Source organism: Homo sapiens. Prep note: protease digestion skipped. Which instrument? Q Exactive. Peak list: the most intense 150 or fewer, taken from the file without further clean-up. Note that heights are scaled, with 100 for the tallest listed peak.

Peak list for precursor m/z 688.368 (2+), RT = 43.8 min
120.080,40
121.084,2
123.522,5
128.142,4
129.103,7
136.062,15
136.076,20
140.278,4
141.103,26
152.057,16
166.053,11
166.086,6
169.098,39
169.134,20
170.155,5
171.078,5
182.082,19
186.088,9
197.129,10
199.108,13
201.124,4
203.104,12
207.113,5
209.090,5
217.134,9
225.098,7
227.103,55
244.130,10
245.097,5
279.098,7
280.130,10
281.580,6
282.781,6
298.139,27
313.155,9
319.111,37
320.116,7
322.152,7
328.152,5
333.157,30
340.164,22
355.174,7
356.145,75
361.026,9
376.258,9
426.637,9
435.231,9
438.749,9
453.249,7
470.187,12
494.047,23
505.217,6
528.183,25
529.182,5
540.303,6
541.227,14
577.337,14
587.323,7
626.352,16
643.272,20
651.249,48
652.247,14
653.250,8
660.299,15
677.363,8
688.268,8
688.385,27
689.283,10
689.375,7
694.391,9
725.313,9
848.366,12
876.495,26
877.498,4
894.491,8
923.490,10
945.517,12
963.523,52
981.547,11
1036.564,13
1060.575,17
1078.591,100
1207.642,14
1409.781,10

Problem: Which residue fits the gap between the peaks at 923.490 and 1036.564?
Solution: The spacing of 113.074 matches leucine or isoleucine (L/I), whose residue mass is 113.084.

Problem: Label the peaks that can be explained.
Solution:
141.103	a2
169.098	b2
203.104	y2
280.130	b3-H2O
298.139	b3
322.152	y3-H2O
340.164	y3
435.231	y4-H2O
438.749	y8-H2O++
453.249	y4
587.323	b11++
626.352	int PSTVQI
677.363	y6-NH3
694.391	y6
876.495	y8-H2O
877.498	y8-H2O isotope
923.490	b9
963.523	y9-H2O
981.547	y9
1036.564	b10
1060.575	y10-H2O
1078.591	y10
1207.642	y11

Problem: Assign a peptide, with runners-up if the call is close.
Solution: APEPSTVQILHSP
Conf.: near certain

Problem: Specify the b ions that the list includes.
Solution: b2, b3, b9, b10 and b11.

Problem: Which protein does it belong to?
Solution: B-cell receptor CD22 (CD22, P20273), residues 330 to 342.